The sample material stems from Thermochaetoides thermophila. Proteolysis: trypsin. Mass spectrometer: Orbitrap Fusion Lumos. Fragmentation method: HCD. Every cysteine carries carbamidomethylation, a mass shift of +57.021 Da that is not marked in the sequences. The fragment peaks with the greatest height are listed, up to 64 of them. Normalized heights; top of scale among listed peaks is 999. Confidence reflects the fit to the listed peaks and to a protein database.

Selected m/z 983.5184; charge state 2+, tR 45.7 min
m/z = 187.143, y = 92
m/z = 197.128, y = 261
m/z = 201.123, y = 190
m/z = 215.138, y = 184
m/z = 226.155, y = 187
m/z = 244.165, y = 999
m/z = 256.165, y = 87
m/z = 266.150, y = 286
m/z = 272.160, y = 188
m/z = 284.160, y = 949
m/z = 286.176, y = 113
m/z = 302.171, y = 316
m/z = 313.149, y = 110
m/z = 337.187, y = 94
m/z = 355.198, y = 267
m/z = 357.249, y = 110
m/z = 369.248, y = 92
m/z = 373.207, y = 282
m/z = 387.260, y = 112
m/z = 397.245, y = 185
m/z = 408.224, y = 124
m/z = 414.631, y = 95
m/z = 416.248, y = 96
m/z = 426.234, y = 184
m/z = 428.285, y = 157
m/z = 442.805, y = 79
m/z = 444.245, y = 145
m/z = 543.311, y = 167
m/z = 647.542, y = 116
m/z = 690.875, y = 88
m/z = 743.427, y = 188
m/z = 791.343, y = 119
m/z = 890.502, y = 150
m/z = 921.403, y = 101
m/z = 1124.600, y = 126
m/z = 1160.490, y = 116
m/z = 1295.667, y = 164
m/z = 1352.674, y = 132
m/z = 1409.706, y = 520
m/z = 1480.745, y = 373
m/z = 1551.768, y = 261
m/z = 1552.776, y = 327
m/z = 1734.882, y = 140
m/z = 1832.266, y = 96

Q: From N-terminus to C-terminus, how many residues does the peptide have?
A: Its length is 20 residues.

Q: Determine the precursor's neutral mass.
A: Applying (m/z − 1.00728) × 2 yields 1965.022 Da.

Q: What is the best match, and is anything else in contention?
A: ITSIAAGGGNSFFTVDAIPK
Certainty: 0.99
Other contenders: n/a

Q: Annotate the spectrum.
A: a2 187.143; b2-H2O 197.128; int SI 201.123; b2 215.138; y2-H2O 226.155; y2 244.165; int IAA 256.165; int SIA 272.160; b3-H2O 284.160; b3 302.171; y3 357.249; int TSIA 373.207; b4-H2O 397.245; y4 428.285; y5 543.311; y7 743.427; y8 890.502; y10 1124.600; y12 1295.667; y13 1352.674; y14 1409.706; y15 1480.745; y16 1551.768; y16 iso1 1552.776; y18-NH3 1734.882

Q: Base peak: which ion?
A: At m/z 244.165 the ion is y2, which denotes the last 2 residues (PK), charge 1+.

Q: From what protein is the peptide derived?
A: Mitochondrial protein (CTHT_0016250, G0S276, Chaetomium thermophilum), residues 390 to 409.

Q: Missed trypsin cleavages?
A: No, none.

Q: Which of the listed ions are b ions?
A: b2 and b3.